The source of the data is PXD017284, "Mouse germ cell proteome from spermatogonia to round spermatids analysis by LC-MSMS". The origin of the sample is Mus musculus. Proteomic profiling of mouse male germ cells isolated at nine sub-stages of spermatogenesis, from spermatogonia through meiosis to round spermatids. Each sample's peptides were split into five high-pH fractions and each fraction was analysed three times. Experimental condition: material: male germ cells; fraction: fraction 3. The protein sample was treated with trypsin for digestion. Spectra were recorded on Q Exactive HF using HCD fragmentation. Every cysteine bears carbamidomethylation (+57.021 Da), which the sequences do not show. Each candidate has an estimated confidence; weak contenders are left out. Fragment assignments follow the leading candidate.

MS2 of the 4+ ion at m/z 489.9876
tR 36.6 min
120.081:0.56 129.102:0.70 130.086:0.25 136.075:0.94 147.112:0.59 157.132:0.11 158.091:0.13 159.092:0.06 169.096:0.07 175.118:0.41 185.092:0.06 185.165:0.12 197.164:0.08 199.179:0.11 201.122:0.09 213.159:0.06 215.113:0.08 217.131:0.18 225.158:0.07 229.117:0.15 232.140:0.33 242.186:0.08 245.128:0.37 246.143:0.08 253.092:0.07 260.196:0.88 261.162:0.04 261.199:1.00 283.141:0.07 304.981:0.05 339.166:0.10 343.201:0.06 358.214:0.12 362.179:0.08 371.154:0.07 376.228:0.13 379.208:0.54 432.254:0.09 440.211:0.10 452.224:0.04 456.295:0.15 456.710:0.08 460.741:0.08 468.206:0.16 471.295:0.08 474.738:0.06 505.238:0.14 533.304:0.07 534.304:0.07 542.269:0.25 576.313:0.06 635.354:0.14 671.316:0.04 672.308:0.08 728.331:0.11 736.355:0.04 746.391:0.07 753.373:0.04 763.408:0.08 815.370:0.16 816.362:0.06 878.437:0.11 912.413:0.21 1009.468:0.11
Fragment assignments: y1 (175.118) | y2 (232.140) | y3 (379.208) | y4 (542.269) | y5 (671.316) | y6 (728.331) | y7 (815.370) | y8 (912.413) | y8++ (456.710) | y9 (1009.468) | y9++ (505.238) | b2 (242.186) | b8++ (474.738) | y1-NH3 (158.091) | y2-NH3 (215.113) | y3-NH3 (362.179) | b2-NH3 (225.158) | b5-NH3 (576.313) | int PPSG (339.166) | int PSGE (371.154) | int PPSGE (468.206) | Imm-F (120.081) | Imm-Y (136.075)
Ranked matches:
- KLVHDMSHPPSGEYFGR - 99%
Mods: none
Formula: C87H129N25O25S
Monoisotopic mass: 1955.9312 Da
Precursor mass error: -5.1 ppm
Bonds covered: 10 of 16
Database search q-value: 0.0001
Source protein: Thyroid receptor-interacting protein 6 (Trip6, Q9Z1Y4)
Protein positions: 266-282
Measured neutral mass: 1955.921 Da